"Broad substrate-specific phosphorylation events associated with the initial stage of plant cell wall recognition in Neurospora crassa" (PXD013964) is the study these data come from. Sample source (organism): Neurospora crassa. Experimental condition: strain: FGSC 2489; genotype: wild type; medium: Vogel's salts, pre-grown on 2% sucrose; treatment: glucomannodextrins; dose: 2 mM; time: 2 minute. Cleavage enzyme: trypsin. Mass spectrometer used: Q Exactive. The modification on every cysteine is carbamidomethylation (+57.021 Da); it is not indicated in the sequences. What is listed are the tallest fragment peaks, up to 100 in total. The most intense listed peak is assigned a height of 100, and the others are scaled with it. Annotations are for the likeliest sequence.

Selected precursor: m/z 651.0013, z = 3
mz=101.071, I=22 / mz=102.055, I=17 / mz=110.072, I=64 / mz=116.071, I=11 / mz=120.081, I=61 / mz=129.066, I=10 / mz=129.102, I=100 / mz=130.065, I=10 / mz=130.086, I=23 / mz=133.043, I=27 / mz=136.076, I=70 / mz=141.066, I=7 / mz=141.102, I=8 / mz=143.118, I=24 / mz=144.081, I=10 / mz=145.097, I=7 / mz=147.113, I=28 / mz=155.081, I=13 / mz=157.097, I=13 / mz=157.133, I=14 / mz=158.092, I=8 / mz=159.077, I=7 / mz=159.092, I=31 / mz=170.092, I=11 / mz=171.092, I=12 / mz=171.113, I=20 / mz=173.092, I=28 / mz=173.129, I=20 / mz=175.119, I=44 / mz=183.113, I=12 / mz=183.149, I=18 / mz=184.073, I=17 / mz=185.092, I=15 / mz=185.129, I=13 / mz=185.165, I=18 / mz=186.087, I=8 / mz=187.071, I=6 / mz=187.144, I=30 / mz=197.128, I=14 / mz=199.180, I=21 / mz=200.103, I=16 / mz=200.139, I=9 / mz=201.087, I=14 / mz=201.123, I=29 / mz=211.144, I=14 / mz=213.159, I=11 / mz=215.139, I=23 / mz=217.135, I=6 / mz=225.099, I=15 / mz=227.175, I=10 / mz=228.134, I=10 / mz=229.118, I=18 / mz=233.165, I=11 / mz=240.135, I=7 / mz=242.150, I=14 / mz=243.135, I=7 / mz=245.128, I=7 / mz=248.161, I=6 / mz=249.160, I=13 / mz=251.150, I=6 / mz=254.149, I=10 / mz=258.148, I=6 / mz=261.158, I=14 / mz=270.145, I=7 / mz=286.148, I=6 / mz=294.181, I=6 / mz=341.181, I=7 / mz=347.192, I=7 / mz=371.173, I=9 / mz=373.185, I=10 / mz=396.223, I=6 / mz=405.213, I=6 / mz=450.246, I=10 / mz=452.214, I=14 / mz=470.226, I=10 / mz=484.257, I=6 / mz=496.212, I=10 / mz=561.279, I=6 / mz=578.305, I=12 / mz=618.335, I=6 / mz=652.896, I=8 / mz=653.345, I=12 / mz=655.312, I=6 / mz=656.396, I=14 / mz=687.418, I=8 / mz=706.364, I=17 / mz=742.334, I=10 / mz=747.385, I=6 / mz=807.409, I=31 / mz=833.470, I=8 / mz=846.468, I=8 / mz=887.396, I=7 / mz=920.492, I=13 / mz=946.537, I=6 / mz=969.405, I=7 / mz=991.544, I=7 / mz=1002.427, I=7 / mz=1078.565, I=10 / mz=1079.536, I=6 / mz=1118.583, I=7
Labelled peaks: 175.119 y1 +R, 450.246 y3 +FQ, 578.305 y4 +Q, 706.364 y5 +Q, 807.409 y6 +T, 920.492 y7 +L, 1078.565 y9 +SA, 186.087 b2 +QG, 286.148 y2-NH3, 561.279 y4-NH3, 470.226 b5-NH3, 742.334 b8-H2O, 101.071 a1, 158.092 a2, 102.055 imm. E, 120.081 imm. F
Assignment: QGSLTGESLSALTQQFQR [very strong]
Mods: none
Elemental formula: C82H135N25O30
Mass error: +0.7 ppm
Backbone bonds with an ion: 8 of 17
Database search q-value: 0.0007
Protein match: Spindle poison sensitivity protein Scp3 (NCU05007, Q7RWD0)
Protein positions: 491-508
Species: Neurospora crassa
Residues the ladder does not order: Q1-G2, S3-L9, S10-A11, F16-Q17